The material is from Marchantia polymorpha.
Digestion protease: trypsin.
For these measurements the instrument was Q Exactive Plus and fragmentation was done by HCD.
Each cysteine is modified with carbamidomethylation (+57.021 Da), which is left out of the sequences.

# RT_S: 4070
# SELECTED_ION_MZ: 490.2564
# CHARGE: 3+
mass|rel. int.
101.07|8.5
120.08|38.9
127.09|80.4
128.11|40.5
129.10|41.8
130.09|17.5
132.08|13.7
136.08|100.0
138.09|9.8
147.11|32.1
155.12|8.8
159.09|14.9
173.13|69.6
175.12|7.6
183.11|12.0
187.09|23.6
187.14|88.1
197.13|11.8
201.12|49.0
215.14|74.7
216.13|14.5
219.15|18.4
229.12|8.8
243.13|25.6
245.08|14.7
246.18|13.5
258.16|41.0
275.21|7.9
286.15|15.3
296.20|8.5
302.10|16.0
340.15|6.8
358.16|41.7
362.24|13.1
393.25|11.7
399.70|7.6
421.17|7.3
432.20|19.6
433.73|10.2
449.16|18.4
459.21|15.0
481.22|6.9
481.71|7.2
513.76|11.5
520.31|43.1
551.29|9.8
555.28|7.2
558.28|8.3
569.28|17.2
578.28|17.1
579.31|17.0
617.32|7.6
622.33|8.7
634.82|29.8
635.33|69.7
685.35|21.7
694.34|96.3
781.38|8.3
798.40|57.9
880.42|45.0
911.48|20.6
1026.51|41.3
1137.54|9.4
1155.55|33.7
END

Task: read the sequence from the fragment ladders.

Precursor (3+) at m/z 490.2564: neutral mass 1467.747 Da.

The y-ion series, read from the C-terminus, with a start of 19.018 (water plus a proton):
y1 147.11: +128.09 = K
y2 275.21: +128.10 = K
y3 362.24: +87.03 = S
y5 520.31: +158.07 = maybe A + S, or G + T; order not shown
y6 635.33: +115.02 = possibly D
y7 798.40: +163.07 = Y
y8 911.48: +113.08 = L/I
y9 1026.51: +115.03 = D
y10 1155.55: +129.04 = E
Step from the final y ion to the whole peptide (MH+): 313.20 = an unassigned stretch

For the b series, read from the N-terminus and start from a proton (1.007):
b2 201.12: +200.11 = maybe L/I + S, or T + V; order not shown
b ion 558.28: +357.16 = an unassigned stretch

The complement of y 1155.55 lies 113.09 from b 201.12: L/I

The steps fix [200.11 Da]LEDLY[115.02 Da][158.07 Da]SKK, where a mass stands for residues that they leave open. Any L could be I.

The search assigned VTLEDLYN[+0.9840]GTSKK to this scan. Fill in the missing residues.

Gap 200.11 -> VT (200.116)
Gap 115.02 -> N[+0.9840] (115.027)
Gap 158.07 -> GT (158.069)
The peptide's calculated mass is 1467.746 Da.

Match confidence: 0.99
What each peak is: y1 at 147.11 | y2 at 275.21 | y3 at 362.24 | y5 at 520.31 | y6 at 635.33 | y7 at 798.40 | y7^2 at 399.70 | y8 at 911.48 | y9 at 1026.51 | y9^2 at 513.76 | y10 at 1155.55 | y10^2 at 578.28 | y11^2 at 634.82 | y12^2 at 685.35 | b2 at 201.12 | b5 at 558.28 | y1-H2O at 129.10 | y1-NH3 at 130.09 | y6-H2O at 617.32 | y10-H2O at 1137.54 | y10-H2O^2 at 569.28 | b2-H2O at 183.11 | b3-H2O at 296.20 | a2 at 173.13 | int. TL-CO at 187.14 | int. TL-H2O at 197.13 | int. TL at 215.14 | int. SK at 216.13 | int. DL at 229.12 | int. LE at 243.13 | int. ED at 245.08 | int. LED-H2O at 340.15 | int. LED at 358.16 | int. TLED at 459.21 | Imm-Y at 136.08